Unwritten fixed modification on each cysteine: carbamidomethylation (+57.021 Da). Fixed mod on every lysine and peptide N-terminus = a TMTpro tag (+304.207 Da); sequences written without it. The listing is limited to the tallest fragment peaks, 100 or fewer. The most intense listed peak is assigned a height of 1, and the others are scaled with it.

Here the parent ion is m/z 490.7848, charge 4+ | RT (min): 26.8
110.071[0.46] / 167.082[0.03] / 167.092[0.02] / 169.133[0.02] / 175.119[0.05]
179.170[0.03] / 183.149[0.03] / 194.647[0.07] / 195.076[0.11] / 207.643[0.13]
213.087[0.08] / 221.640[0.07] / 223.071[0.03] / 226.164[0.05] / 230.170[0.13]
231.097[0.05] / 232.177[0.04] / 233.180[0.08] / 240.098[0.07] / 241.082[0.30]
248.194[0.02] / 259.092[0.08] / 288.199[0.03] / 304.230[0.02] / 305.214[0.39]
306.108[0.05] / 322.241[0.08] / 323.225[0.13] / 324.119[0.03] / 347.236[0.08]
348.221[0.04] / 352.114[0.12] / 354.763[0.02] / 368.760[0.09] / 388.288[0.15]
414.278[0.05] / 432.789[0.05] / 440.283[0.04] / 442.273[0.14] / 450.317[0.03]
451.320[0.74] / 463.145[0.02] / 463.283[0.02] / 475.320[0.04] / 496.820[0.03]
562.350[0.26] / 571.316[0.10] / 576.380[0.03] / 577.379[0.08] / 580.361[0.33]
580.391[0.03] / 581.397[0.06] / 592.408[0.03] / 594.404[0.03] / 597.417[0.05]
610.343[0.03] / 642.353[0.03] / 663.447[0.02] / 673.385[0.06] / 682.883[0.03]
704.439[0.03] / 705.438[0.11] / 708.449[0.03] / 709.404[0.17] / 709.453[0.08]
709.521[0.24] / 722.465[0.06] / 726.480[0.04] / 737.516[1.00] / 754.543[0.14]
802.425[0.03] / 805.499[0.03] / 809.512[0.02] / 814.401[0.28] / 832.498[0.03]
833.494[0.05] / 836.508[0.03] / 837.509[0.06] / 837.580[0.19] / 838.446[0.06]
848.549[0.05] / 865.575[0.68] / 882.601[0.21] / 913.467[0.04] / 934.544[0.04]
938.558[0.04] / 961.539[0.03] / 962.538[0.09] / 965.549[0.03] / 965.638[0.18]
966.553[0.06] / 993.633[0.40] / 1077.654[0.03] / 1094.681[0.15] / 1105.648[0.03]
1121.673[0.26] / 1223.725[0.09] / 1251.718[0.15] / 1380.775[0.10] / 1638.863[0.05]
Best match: KQQEEEEK
Probability correct: 99%
Modifications: only the fixed ones | Calculated monoisotopic mass: 1959.1095 Da | Precursor mass error: +0.3 ppm | Intensity explained: 50% | Protein: MAP7 domain-containing protein 2 (Map7d2, D4A4L4) | Order taken from the database: none
Fragment assignments: 451.320 = y1; 226.164 = y1^2+; 580.361 = y2; 709.404 = y3; 838.446 = y4; 737.516 = b1; 865.575 = b2; 993.633 = b3; 1251.718 = b5; 562.350 = y2-18; 848.549 = b2-17; 1105.648 = b4-17; 709.521 = a1; 837.580 = a2; 965.638 = a3; 1223.725 = a5; 231.097 = EE-28 internal; 241.082 = EE-18 internal; 259.092 = EE internal; 305.214 = tag ion

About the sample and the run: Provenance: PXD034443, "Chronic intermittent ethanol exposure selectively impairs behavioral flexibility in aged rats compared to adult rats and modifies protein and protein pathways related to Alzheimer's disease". This sample is of Rattus norvegicus origin. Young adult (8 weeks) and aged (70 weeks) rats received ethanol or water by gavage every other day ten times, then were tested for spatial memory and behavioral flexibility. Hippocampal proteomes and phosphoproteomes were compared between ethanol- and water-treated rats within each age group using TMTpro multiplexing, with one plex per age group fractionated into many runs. Sample details: material: hippocampus; time: aged (70 weeks old at start); tmt mix: ethanol gavage and water gavage rats; fraction: 22. The proteins underwent trypsin digestion. Mass spectrometer: Q Exactive HF.